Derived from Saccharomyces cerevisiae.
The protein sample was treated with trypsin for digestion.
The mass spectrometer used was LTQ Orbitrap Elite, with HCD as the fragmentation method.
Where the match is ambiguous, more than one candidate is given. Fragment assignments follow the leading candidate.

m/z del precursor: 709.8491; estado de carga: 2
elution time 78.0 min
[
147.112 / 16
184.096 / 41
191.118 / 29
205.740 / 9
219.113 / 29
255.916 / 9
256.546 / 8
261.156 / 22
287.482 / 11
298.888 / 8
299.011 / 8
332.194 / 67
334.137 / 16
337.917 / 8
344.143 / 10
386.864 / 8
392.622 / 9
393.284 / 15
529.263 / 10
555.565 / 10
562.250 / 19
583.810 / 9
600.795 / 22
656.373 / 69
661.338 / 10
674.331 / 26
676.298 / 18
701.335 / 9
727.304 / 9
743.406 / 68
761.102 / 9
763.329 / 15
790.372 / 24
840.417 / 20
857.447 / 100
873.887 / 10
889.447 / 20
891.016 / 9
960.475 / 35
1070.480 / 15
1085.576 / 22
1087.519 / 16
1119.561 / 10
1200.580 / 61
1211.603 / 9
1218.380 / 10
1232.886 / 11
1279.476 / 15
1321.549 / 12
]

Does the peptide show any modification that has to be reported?
Yes, the following: succinylation on K4.

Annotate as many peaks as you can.
147.112 y1; 261.156 y2; 332.194 y3; 656.373 y6; 743.406 y7; 857.447 y8; 1085.576 y9; 1200.580 y10; 600.795 y10^2; 674.331 y11^2; 219.113 b2; 334.137 b3; 562.250 b4; 676.298 b5; 763.329 b6; 1087.519 b9; 840.417 y8-NH3; 1070.480 b9-NH3; 191.118 a2; 701.335 p-NH3^2; 344.143 DK[Succinyl] internal

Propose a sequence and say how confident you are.
AFDK[Succinyl]NSPNIANK (prob. 99%)

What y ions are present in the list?
y1, y2, y3, y6, y7, y8, y9, y10 and y11.

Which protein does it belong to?
Acyl carrier protein, mitochondrial (ACP1, P32463), residues 55 to 66.

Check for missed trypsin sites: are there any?
No missed sites.

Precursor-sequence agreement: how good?
m/z calculated: 709.8492. Resulting error: -0.1 ppm.